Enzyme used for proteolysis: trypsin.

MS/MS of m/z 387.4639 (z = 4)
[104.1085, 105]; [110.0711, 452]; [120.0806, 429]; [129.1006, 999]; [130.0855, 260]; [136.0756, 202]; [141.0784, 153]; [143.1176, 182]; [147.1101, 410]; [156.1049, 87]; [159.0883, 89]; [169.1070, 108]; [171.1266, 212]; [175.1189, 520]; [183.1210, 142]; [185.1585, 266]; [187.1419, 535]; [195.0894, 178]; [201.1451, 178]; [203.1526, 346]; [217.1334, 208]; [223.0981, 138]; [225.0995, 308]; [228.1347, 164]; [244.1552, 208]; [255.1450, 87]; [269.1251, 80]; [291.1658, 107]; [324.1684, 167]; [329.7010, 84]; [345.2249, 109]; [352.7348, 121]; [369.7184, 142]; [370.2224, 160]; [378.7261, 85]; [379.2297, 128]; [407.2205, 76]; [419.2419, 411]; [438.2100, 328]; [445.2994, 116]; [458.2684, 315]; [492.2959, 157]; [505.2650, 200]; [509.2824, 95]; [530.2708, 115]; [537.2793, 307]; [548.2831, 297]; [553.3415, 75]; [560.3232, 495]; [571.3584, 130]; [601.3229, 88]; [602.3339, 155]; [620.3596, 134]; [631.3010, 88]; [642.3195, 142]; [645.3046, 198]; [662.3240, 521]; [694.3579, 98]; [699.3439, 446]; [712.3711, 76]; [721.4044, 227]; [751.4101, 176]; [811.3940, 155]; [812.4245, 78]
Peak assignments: y1 +K 147.1101, y3 +SG 291.1658, y5 +VD 505.2650, y6 +H 642.3195, y7 +G 699.3439, y8 +I 812.4245, b2 +SH 225.0995, b3 +V 324.1684, b4 +N 438.2100, b5 +V 537.2793, y1-NH3 130.0855, y4-NH3++ 195.0894, y14-H2O++ 721.4044, a5 509.2824, imm H 110.0711
What it could be:
  SHVNVVVIGHVDSGK: 0.99
Molecular formula: C67H111N21O21
Monoisotopic mass: 1545.8263 Da
Precursor mass error: +0.1 ppm
Bonds covered: 10 of 14
Observed mass: 1545.826 Da
Stretches of unproven order: S1-H2, V11-D12, S13-G14